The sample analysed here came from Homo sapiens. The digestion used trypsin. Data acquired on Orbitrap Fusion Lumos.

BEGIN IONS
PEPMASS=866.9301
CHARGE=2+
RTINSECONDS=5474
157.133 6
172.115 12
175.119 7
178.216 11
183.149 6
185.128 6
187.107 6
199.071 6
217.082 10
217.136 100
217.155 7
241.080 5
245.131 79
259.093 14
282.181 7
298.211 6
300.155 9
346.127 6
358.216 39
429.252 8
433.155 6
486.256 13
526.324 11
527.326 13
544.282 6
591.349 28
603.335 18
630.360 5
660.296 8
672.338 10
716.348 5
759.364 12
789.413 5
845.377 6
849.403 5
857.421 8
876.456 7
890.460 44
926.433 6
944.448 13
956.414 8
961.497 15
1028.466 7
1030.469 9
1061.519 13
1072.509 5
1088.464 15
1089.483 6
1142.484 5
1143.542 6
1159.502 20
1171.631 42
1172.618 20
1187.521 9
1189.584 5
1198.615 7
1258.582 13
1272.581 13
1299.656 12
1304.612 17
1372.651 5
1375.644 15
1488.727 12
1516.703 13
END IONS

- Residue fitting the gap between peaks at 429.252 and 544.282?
  gap=115.030; residue=aspartate (D); residue mass=115.027

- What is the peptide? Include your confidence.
  MLLADQGQSWKEEVV, probability 99%

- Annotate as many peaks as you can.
  - internal-LA-CO, 157.133
- internal-LA, 185.128
- a2, 217.136
- y2, 217.155
- internal-EE-H2O, 241.080
- b2, 245.131
- internal-EE, 259.093
- internal-LLA, 298.211
- internal-LAD, 300.155
- b3, 358.216
- b4, 429.252
- internal-KEEV, 486.256
- b5, 544.282
- y5, 603.335
- b6, 672.338
- y6, 789.413
- b8, 857.421
- b9-H2O, 926.433
- b9, 944.448
- y9, 1061.519
- y10, 1189.584
- y11, 1304.612
- y12, 1375.644
- y13, 1488.727
- b13, 1516.703

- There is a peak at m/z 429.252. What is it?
  m/z 429.252 is due to b4, that is, the first 4 residues (MLLA), charge 1+.

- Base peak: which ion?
  What appears at m/z 217.136 is a2, namely the first 2 residues (ML), charge 1+, minus CO.